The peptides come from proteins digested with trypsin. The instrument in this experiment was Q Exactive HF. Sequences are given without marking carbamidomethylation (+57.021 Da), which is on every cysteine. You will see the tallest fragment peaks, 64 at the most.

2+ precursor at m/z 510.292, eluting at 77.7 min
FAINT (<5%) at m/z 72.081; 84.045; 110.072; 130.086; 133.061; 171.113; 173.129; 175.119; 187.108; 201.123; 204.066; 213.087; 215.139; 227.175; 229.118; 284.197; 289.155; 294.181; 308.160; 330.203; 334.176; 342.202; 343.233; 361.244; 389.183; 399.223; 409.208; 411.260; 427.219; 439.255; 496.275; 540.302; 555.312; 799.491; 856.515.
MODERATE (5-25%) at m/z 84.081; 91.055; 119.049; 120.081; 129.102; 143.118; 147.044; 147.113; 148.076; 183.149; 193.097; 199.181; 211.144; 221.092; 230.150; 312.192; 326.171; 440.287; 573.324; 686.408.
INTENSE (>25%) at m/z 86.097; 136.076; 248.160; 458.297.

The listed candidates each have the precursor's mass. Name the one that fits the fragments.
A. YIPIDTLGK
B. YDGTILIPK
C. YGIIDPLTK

Answer: C
In terms of matched b and y ions, the counts are 2 for A, 2 for B and 10 for C.

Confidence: firm
What each peak is: imm K-NH3 at 84.08 | imm L/I at 86.10 | y1-H2O at 129.10 | y1-NH3 at 130.09 | imm Y at 136.08 | int GI-CO at 143.12 | y1 at 147.11 | int GI at 171.11 | int PL-CO at 183.15 | a2 at 193.10 | int II-CO at 199.18 | int ID-CO at 201.12 | int PL at 211.14 | int DP at 213.09 | int LT at 215.14 | b2 at 221.09 | int II at 227.18 | int ID at 229.12 | y2-H2O at 230.15 | y2 at 248.16 | int GII at 284.20 | int PLT-H2O at 294.18 | int PLT at 312.19 | int IDP at 326.17 | b3 at 334.18 | int IID at 342.20 | y3-H2O at 343.23 | y3 at 361.24 | int GIID at 399.22 | int DPLT at 427.22 | int IIDP at 439.26 | y4-H2O at 440.29 | y4 at 458.30 | y5-H2O at 555.31 | y5 at 573.32 | y6 at 686.41 | y7 at 799.49 | y8 at 856.52